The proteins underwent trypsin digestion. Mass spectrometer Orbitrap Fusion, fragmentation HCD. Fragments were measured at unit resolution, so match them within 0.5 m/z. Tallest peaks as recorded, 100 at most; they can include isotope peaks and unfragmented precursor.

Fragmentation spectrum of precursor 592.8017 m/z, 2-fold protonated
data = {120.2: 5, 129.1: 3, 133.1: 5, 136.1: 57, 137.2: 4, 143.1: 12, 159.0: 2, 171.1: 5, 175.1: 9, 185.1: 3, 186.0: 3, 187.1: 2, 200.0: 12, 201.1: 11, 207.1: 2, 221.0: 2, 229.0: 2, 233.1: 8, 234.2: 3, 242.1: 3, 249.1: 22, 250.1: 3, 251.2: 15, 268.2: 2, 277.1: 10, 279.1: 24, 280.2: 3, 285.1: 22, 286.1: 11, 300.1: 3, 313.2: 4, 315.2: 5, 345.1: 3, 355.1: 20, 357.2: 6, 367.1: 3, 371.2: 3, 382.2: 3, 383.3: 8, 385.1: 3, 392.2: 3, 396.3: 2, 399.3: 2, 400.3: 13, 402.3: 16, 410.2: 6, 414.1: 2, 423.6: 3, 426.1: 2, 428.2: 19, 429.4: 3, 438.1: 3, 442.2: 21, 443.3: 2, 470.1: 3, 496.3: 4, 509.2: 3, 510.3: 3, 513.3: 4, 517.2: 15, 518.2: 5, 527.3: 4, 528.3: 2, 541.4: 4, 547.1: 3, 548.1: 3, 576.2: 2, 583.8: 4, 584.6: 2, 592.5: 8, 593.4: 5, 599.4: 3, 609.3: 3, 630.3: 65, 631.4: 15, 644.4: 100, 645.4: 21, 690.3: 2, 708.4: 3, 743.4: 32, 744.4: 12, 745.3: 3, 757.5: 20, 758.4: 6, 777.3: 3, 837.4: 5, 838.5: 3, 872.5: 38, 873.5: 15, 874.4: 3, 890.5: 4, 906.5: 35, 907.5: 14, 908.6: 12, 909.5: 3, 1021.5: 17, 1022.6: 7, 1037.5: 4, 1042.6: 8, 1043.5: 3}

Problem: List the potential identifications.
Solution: YDYILDNLR (99%)

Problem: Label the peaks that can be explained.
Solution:
175.1 → y1
251.2 → a2
279.1 → b2
402.3 → y3
414.1 → a3
442.2 → b3
443.3 → b3 13C
517.2 → y4
518.2 → y4 13C
630.3 → y5
631.4 → y5 13C
743.4 → y6
744.4 → y6 13C
906.5 → y7
907.5 → y7 13C
1021.5 → y8
1022.6 → y8 13C

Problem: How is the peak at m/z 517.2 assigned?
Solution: Ion: y4. m/z: 517.2. Corresponds to the last 4 residues (DNLR), charge 1+.